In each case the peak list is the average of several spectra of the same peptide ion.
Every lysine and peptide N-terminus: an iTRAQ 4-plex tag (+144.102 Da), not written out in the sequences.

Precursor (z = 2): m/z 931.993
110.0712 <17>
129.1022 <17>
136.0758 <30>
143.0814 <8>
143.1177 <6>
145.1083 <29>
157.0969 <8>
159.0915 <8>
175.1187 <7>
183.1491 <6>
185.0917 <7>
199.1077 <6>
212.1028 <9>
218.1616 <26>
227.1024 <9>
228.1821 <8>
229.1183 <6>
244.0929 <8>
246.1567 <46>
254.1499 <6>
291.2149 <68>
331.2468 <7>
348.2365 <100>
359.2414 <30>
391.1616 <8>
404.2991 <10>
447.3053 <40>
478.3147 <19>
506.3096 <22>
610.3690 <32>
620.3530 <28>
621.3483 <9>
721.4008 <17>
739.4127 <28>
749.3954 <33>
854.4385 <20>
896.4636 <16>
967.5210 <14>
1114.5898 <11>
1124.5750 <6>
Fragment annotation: 291.2149 is y1 +K, 348.2365 is y2 +G, 447.3053 is y3 +V, 610.3690 is y4 +Y, 739.4127 is y5 +E, 854.4385 is y6 +D, 967.5210 is y7 +L, 1114.5898 is y8 +F, 246.1567 is b1 +T, 359.2414 is b2 +I, 506.3096 is b3 +F, 620.3530 is b4 +N, 749.3954 is b5 +E, 896.4636 is b6 +F, 1124.5750 is b8 +LD, 721.4008 is y5-H2O, 218.1616 is a1, 331.2468 is a2, 478.3147 is a3, 129.1022 is int. VG-CO, 157.0969 is int. VG, 229.1183 is int. LD, 244.0929 is int. NE, 391.1616 is int. FNE, 136.0758 is Imm-Y, 145.1083 is whole tag, 621.3483 is b4 isotope
Putative peptide: TIFNEFLDEYVGK
Assignment confidence: confident, 99%
Alternative assignments: n/a
Formula: C82[13C]6H131N17[15N]2O25 | Monoisotopic mass: 1861.9706 Da | Share of listed intensity explained: 86% | Bond coverage: 12 of 12

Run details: The sample analysed here came from Plasmodium falciparum. The fragmentation method was HCD.